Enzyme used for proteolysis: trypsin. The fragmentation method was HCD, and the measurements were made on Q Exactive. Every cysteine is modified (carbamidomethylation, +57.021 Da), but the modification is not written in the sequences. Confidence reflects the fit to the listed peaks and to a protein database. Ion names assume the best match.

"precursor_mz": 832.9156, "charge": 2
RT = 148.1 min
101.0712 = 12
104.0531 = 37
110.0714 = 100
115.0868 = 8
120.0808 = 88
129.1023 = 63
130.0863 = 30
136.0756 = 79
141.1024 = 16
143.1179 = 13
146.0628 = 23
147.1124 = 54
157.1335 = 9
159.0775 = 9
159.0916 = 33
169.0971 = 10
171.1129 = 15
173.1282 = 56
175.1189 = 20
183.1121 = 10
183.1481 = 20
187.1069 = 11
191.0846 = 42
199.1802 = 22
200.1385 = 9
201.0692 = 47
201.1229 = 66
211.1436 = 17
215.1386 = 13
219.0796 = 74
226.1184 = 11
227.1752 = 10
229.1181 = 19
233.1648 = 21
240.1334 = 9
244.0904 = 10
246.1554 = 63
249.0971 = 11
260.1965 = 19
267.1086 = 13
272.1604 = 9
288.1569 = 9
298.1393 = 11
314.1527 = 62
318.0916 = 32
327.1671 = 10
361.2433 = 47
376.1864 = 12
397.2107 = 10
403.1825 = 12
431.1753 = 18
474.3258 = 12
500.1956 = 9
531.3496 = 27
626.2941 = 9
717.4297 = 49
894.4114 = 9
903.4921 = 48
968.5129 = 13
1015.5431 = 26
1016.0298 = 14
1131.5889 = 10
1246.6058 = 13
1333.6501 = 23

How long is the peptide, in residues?
15 residues in total.

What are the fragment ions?
b2 at 219.0796, y1-H2O at 129.1023, b3-H2O at 314.1527, y1 at 147.1124, y6 at 717.4297, y8 at 903.4921, y3 at 361.2433, b2-H2O at 201.0692, a2 at 191.0846, imm M at 104.0531, imm W at 159.0916, internal SDD at 318.0916, y1-NH3 at 130.0863, y5 at 531.3496, y12 at 1333.6501, y2 at 260.1965, internal ISDD at 431.1753, y4 at 474.3258, internal SISD at 403.1825, internal GIT at 272.1604, internal SIS at 288.1569

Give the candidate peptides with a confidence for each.
* MSISDDIADWGITLK (99%)

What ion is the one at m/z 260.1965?
Ion: y2. m/z: 260.1965. Corresponds to the last 2 residues (LK), charge 1+.

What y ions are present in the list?
y1, y2, y3, y4, y5, y6, y8 and y12.

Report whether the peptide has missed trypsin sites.
No missed sites.